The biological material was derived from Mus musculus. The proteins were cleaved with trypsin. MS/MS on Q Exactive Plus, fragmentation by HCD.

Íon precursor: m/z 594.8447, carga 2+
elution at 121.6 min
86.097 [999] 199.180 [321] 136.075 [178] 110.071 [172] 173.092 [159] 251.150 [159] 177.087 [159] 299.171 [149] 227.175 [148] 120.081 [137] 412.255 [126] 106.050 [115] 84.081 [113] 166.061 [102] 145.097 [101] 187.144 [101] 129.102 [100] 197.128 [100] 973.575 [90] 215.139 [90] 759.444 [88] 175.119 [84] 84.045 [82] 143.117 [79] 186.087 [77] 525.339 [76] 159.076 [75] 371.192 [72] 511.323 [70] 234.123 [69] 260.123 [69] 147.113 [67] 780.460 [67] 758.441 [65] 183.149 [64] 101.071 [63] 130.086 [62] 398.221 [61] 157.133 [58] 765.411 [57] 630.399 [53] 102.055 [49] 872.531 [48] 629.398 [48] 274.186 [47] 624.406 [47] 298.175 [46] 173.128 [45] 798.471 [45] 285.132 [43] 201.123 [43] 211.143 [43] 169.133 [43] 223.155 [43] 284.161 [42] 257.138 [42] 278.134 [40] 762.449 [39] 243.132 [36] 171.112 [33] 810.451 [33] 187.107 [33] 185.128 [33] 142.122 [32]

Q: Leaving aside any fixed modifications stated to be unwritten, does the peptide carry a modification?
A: None.

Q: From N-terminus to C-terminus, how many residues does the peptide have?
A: Length: 12 residues.

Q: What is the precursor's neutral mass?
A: The value is 1187.675 Da, the product of (m/z − 1.00728) and 2.

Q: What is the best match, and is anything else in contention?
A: LIGQIVSSITAS
Reliability: secure
Runners-up: none found

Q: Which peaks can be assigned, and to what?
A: {"86.097": "imm L/I", "199.180": "a2", "177.087": "y2", "299.171": "int(IGQ)", "227.175": "b2", "412.255": "b4", "106.050": "y1", "84.045": "imm Q-NH3", "525.339": "b5", "159.076": "y2-H2O", "260.123": "y3-H2O", "780.460": "b8-H2O", "101.071": "imm Q", "624.406": "b6", "798.471": "b8", "278.134": "y3"}

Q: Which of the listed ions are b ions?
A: b2, b4, b5, b6 and b8.

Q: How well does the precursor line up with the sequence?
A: Using the theoretical m/z of 594.8454, one obtains an error of -1.1 ppm.

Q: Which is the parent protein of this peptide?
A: Tubulin alpha-1A chain (Tuba1a, P68369), residues 230 to 241; number of other genes with the same peptide: 2.